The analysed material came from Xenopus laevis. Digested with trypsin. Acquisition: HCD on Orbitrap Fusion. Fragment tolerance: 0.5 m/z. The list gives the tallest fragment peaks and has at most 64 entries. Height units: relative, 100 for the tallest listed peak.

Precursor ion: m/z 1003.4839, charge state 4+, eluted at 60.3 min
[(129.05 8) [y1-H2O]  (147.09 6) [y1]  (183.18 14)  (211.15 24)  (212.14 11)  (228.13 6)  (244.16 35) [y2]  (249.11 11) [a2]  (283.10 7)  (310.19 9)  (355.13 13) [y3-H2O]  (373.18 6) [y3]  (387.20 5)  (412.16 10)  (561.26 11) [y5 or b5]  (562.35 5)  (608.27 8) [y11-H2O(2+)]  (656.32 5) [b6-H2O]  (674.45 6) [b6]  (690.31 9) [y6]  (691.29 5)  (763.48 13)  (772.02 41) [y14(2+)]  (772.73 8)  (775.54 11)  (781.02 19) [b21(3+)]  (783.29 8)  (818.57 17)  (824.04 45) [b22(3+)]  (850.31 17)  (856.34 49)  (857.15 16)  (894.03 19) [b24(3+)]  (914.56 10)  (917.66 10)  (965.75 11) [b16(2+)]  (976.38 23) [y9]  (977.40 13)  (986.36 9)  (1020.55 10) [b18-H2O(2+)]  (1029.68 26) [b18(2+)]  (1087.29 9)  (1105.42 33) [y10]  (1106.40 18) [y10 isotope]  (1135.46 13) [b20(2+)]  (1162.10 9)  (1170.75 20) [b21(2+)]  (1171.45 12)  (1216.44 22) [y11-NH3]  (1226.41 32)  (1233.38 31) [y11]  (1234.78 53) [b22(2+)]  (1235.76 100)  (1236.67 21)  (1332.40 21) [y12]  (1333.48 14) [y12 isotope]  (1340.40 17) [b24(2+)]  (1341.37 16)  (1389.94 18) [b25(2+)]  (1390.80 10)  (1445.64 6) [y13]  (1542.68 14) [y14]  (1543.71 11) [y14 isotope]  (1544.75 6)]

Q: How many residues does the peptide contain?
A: Residue count: 36.

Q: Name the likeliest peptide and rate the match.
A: EFGVQIKFPDREEKPEGAPNAEPLVQENGDEGMEPK [secure, 99%]

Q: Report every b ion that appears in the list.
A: b6, b16, b18, b20, b21, b22, b24 and b25.

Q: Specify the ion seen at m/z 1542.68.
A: Assignment for m/z 1542.68: y14, i.e. the last 14 residues (PLVQENGDEGMEPK), charge 1+.

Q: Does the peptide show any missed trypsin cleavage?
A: n = 2; after K7 and R11.

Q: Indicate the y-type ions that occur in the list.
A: y1, y2, y3, y6, y9, y10, y11, y12, y13 and y14.